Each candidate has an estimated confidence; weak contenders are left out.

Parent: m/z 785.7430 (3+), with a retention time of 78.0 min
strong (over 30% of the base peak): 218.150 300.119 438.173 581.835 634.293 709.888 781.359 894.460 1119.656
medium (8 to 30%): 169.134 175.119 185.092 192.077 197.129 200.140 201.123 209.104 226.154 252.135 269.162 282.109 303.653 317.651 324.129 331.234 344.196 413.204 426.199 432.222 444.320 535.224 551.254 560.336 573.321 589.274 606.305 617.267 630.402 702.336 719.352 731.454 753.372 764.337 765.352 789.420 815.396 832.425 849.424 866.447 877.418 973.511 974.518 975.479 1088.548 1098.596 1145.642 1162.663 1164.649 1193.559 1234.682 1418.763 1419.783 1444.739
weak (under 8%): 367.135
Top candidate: unidentified

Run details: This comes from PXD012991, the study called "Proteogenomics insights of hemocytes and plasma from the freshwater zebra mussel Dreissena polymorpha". This sample is of Dreissena polymorpha origin. The proteins underwent trypsin digestion. MS used: Q Exactive.